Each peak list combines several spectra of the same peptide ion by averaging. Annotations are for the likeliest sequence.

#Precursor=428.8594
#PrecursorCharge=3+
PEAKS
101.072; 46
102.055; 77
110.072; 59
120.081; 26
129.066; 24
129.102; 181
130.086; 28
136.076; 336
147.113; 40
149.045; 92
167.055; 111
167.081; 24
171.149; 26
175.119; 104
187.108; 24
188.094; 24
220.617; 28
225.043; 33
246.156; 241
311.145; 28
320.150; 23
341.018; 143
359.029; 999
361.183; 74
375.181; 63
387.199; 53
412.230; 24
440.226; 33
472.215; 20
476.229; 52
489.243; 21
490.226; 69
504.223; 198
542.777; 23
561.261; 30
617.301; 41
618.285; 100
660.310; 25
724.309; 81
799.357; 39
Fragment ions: Imm-Y (136.076), y2 (246.156), b4 (504.223), y1 (175.119), y6 (618.285), b6 (724.309), Imm-E (102.055), y3 (361.183), y4 (490.226), b3 (375.181), a4 (476.229), b4-CH4SO (440.226), y5 (561.261), b6-CH4SO (660.310), b3++ (188.094), y4-H2O (472.215)
Proposed sequence: RAM[Oxidation]EYGAEN[Deamidated]AR - 0.99
Formula: C51H81N17O20S
Intensity explained: 42%
Species: Escherichia coli
Residues whose order the peaks leave open: R1-M3

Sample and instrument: The sample was prepared from Escherichia coli. The technique used to fragment the peptides was HCD.